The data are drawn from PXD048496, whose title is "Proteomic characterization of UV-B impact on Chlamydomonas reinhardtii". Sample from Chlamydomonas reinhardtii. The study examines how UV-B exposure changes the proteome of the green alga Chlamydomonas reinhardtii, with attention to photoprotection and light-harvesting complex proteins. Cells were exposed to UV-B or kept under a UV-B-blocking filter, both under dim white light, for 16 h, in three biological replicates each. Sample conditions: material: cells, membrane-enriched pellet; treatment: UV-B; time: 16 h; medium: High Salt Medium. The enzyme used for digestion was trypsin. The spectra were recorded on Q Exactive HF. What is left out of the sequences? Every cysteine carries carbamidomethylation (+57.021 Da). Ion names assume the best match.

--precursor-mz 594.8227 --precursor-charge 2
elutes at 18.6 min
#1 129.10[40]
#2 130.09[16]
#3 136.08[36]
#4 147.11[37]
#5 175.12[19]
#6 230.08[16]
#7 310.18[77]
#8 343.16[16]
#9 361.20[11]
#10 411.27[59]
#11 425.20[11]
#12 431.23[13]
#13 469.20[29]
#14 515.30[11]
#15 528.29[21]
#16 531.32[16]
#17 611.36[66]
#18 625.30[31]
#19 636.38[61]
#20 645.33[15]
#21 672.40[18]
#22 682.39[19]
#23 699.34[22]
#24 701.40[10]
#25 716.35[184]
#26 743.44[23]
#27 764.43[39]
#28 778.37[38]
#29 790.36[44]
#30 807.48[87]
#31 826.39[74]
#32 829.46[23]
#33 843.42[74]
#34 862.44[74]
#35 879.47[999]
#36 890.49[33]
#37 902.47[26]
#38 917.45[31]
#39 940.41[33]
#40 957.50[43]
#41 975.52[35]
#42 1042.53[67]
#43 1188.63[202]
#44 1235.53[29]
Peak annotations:
y1 +K 147.11
y2 +Y 310.18
y3 +D 425.20
y6 +PQQ 778.37
b3 +[Formyl]-IIR 411.27
b5 +PQ 636.38
b6 +Q 764.43
b7 +D 879.47
b8 +Y 1042.53
y1-18 129.10
y1-17 130.09
y7-17 917.45
b7-17 862.44
b7-18^2 431.23
prec 1188.63
int. PQQD 469.20
imm Y 136.08
Potential peptides:
#1 [Formyl]-IIRPQQDYK: 0.85
Chemical formula: C53H85N15O16
Monoisotopic mass: 1187.6299 Da
Explained intensity: 65%
Bond coverage: 5 of 8
From protein: Citrate synthase (CHLRE_03g149100v5, A0A2K3DVJ7)
Taxon: Chlamydomonas reinhardtii
Measured neutral mass: 1187.631 Da